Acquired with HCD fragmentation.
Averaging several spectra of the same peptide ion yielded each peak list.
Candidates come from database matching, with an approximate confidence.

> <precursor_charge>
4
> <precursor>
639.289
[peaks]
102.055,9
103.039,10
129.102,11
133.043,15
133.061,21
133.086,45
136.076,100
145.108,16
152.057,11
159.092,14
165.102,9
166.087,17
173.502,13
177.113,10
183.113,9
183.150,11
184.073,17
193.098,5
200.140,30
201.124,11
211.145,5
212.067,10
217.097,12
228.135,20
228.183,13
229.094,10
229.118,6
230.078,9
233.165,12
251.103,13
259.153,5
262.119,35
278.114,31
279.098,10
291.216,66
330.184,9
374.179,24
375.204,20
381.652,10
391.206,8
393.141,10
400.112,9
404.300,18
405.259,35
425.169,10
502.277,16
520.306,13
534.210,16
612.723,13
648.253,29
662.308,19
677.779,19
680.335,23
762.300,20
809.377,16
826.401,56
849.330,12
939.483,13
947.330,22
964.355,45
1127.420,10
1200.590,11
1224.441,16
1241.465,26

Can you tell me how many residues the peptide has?
18 amino acid residues.

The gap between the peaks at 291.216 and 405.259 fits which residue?
Observed 114.043, residue mass 114.043, matched to asparagine (N).

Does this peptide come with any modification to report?
Affirmative: an iTRAQ 4-plex tag on the N-terminus, carbamidomethylation on C3, carbamidomethylation on C15 and an iTRAQ 4-plex tag on K18.

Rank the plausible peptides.
(+144.10)-NDC(+57.02)NNSDYNIFNIFC(+57.02)NNK(+144.10) 0.99

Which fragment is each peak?
133.043: immonium C(cam), 136.076: immonium Y, 145.108: intact tag, 200.140: internal-NI-CO, 228.135: internal-NI, 229.094: internal-NN, 251.103: internal-DY-CO, 259.153: b1+, 262.119: internal-FN, 278.114: internal-YN, 279.098: internal-DY, 291.216: y1+, 374.179: b2+, 375.204: internal-NIF, 393.141: internal-DYN, 405.259: y2+, 502.277: y3-NH3+, 534.210: b3+, 648.253: b4+, 662.308: y4-NH3+, 762.300: b5+, 809.377: y5-NH3+, 826.401: y5+, 849.330: b6+, 939.483: y6+, 947.330: b7-NH3+, 964.355: b7+, 1127.420: b8+, 1200.590: y8+, 1224.441: b9-NH3+, 1241.465: b9+

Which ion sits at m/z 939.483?
mz=939.483; ion=y6+; description=the last 6 residues (IFCNNK), charge 1+

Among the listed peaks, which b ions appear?
b1, b2, b3, b4, b5, b6, b7, b8 and b9.

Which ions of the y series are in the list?
y1, y2, y5, y6 and y8.